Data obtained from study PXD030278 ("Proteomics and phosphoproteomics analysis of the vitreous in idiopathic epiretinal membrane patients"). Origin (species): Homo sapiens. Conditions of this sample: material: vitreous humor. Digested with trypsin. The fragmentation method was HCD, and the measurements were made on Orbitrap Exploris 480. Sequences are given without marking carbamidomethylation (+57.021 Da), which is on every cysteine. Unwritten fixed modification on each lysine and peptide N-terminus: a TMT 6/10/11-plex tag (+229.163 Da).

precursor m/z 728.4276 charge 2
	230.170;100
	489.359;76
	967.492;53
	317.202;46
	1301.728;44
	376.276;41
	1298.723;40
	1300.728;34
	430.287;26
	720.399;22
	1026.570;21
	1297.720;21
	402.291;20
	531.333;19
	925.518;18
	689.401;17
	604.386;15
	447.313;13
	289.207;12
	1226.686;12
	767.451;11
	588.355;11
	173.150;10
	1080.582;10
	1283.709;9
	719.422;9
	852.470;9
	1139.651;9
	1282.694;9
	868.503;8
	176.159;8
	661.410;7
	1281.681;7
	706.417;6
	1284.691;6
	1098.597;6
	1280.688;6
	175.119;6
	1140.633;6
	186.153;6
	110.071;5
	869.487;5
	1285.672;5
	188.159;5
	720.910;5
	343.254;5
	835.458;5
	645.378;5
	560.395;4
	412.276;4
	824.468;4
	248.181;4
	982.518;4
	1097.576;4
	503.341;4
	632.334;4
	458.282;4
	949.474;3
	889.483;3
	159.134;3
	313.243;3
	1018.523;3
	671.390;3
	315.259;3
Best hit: SITGTYDLK (0.99)
Modified residues: only the fixed ones; Calculated monoisotopic mass: 1454.8386 Da; Backbone bonds with an ion: 8 of 8; From protein: Alpha-1-antitrypsin (SERPINA1, P01009); Residues: 316-324; Species: Homo sapiens; Precursor neutral mass: 1454.841 Da
Explained peaks: y1 376.276; y2 489.359; y3 604.386; y4 767.451; y5 868.503; y6 925.518; y7 1026.570; y8 1139.651; b1 317.202; b2 430.287; b3 531.333; b4 588.355; b5 689.401; b6 852.470; b7 967.492; b8 1080.582; b2-H2O 412.276; b5-H2O 671.390; b7-H2O 949.474; a1 289.207; a2 402.291; a3 503.341; a5 661.410; a6 824.468; parent-H2O^2 719.422; intact tag 230.170